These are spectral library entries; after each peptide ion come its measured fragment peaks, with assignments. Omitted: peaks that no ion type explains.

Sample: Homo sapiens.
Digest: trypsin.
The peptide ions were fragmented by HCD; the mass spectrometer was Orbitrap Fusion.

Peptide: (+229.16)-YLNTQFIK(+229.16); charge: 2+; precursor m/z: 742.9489
[
(120.081,51) Imm-F
(230.170,97) tag ion
(365.239,16) a1
(376.275,100) y1
(393.233,40) b1
(489.360,49) y2
(506.318,29) b2
(620.360,22) b3
(636.427,27) y3
(733.943,12) precursor-H2O++
(734.437,32) precursor-NH3++
(734.936,32) precursor-NH3++ 13C
(764.487,11) y4
(849.470,24) b5
(865.536,19) y5
(979.578,35) y6
(996.536,33) b6
(1092.668,24) y7
(1109.619,23) b7
]
Estimated probability: 0.99

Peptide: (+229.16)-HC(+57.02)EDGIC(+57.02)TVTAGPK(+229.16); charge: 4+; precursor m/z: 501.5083
[
(102.055,22) Imm-E
(110.071,37) Imm-H
(133.043,20) Imm-C(cam)
(145.097,10) internal-TA-CO
(173.092,9) internal-TA
(230.170,42) tag ion
(237.168,54) y2++
(265.678,13) y3++
(367.229,16) b1
(376.276,90) y1
(386.170,12) b4++
(414.679,76) b5++
(471.221,26) b6++
(473.329,100) y2
(530.350,80) y3
(551.236,20) b7++
(592.755,16) b8-H2O++
(601.388,38) y4
(601.759,9) b8++
(702.436,47) y5
(771.330,10) b4
(828.352,57) b5
(913.439,11) a6
(941.436,48) b6
]
Estimated probability: 0.99

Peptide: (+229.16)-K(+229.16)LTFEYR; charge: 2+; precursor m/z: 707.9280
[
(175.119,30) y1
(230.170,58) tag ion
(338.182,100) y2
(539.339,21) b5++
(587.428,15) b1
(698.919,17) precursor-H2O++
(699.415,87) precursor-NH3++
(828.424,11) y6
(948.630,11) b4
(1049.674,17) a5
(1077.671,63) b5
]
Estimated probability: 0.90

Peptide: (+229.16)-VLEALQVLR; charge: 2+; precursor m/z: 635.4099
[
(101.071,7) Imm-Q
(158.092,8) y1-NH3
(175.119,68) y1
(230.170,80) tag ion
(242.150,6) internal-LQ
(271.176,23) y2-NH3
(288.203,8) y2
(301.243,31) a1
(329.238,48) b1
(387.271,8) y3
(442.323,23) b2
(515.331,9) y4
(571.366,35) b3
(626.406,10) precursor-H2O++
(626.900,12) precursor-NH3++
(628.414,9) y5
(642.404,61) b4
(699.453,37) y6
(755.488,44) b5
(828.495,38) y7
(855.551,7) a6
(883.546,74) b6
(941.579,100) y8
(982.613,46) b7
]
Estimated probability: 0.99